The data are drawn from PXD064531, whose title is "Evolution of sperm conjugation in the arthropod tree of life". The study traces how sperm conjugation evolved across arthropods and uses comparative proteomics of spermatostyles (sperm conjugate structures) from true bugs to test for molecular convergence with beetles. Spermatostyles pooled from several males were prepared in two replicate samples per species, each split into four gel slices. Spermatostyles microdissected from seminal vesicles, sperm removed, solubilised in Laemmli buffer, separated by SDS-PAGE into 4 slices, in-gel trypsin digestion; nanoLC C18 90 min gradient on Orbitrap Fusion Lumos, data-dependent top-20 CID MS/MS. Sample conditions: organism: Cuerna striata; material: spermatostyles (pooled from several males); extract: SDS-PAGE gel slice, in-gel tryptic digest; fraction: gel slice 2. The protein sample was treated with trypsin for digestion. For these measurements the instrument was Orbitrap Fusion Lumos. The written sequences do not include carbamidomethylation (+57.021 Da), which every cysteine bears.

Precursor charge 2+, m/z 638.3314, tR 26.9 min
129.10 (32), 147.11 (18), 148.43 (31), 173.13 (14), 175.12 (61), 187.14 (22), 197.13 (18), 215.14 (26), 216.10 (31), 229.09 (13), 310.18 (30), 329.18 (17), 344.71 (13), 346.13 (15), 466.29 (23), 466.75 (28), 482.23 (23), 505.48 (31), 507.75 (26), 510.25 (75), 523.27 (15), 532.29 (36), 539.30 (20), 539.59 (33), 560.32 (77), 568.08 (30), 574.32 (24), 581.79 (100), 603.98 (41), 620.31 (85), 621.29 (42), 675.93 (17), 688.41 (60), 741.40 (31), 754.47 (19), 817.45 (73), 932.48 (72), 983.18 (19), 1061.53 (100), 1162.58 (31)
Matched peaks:
175.12 → y1 +R
560.32 → y5
688.41 → y6 +K
344.71 → y6++
817.45 → y7 +E
932.48 → y8 +D
466.75 → y8++
1061.53 → y9 +E
1162.58 → y10 +T
581.79 → y10++
215.14 → b2 +LT
197.13 → b2-H2O
187.14 → a2
216.10 → int. NT
346.13 → int. TED
Shortlist:
#1 LTEDEKNTAVR (secure, 99%)
Error: +1.3 ppm; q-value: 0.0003; Precursor neutral mass: 1274.648 Da; Residues whose order the peaks leave open: N7-V10